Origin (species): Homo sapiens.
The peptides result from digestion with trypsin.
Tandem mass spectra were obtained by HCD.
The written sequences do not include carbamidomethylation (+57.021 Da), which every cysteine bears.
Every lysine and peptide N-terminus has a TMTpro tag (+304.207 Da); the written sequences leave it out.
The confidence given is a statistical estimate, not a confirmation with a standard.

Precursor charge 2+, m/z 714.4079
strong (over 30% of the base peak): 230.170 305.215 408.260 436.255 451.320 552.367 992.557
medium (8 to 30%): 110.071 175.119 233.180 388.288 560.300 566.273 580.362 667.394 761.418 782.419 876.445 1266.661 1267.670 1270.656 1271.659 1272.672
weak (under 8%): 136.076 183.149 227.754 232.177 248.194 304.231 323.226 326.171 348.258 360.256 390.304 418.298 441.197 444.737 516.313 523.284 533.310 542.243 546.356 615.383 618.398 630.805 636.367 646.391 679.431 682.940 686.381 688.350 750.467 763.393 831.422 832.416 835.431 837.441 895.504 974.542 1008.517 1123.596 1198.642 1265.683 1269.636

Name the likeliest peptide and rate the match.
MPLDDTK
P(correct): 0.99
Not ruled out: -

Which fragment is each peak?
y1 at 451.320; y2 at 552.367; y3 at 667.394; y4 at 782.419; y5 at 895.504; y6 at 992.557; b1 at 436.255; b2 at 533.310; b3 at 646.391; b4 at 761.418; b5 at 876.445; y6-H2O at 974.542; a1 at 408.260; a3 at 618.398; int(PLD) at 326.171; int(PLDD) at 441.197; int(PLDDT) at 542.243; whole tag at 305.215

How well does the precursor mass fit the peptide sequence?
The calculated m/z is 714.4066, so the error is +1.8 ppm.

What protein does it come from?
Exportin-6 (XPO6, Q96QU8), residues 776 to 782.